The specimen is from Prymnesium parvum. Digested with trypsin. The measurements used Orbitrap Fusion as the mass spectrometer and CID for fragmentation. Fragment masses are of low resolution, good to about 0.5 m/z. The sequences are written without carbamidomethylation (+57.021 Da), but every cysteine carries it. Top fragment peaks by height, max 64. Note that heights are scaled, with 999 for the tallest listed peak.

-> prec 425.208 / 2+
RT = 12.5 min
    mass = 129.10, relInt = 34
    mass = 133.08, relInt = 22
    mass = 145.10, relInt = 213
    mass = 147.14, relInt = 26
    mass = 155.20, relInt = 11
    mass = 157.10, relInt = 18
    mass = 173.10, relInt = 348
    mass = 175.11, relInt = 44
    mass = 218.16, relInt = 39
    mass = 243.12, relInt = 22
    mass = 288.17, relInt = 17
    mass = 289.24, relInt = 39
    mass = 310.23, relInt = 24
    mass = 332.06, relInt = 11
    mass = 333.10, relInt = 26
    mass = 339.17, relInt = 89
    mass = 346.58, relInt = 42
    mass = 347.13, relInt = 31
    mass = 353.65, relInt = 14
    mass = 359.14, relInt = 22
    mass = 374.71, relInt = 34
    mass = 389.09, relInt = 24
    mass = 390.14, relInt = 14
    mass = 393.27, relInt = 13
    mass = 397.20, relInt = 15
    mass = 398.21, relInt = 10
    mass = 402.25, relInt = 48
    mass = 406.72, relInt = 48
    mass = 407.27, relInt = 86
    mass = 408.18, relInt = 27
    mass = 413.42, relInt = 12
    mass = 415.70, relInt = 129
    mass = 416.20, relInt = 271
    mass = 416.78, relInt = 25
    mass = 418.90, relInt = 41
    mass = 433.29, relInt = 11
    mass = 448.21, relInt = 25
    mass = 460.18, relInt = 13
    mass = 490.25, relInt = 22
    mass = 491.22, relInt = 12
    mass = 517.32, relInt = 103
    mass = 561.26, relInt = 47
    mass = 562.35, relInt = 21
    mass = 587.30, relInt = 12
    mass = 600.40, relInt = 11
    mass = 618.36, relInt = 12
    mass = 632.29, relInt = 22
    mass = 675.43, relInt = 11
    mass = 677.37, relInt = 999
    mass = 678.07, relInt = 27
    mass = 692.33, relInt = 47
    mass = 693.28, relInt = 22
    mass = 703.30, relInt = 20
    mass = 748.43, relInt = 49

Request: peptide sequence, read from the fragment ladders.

The precursor ion (m/z 425.208, charge 2+) has a neutral mass of 848.401 Da.

Series: y; read from: C-terminus; start: water plus a proton (19.018):
y1 147.14: +128.12 = K/Q
y2 218.16: +71.02 = A
y3 289.24: +71.08 = A
y4 402.25: +113.01 = L/I
y5 517.32: +115.07 = D
y6 677.37: +160.05 = C(+57.02)
y7 748.43: +71.06 = A
From the last y ion to the intact peptide (MH+): 100.98 = T

b series, read from the N-terminus, beginning at a proton (1.007):
b2 173.10: +172.09 = a gap, perhaps A + T, or D + G
b3 333.10: +160.00 = C(+57.02)
b4 448.21: +115.11 = D
b5 561.26: +113.05 = L/I
b6 632.29: +71.03 = A
b7 703.30: +71.01 = A
From the last b ion up to MH+ less water: 128.10 = K/Q

The matched peptide reads TACDIAAK and has a calculated mass of 848.406 Da. The masses do not tell L from I or K from Q, so that choice is not read from the ladders.

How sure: 99%
Peak labels: y1 147.14; y2 218.16; y3 289.24; y4 402.25; y5 517.32; y6 677.37; y6 2+ 339.17; y7 748.43; y7 2+ 374.71; b2 173.10; b3 333.10; b4 448.21; b5 561.26; b6 632.29; b7 703.30; y1-H2O 129.10; a2 145.10; precursor-H2O 2+ 416.20; b5 M+1 562.35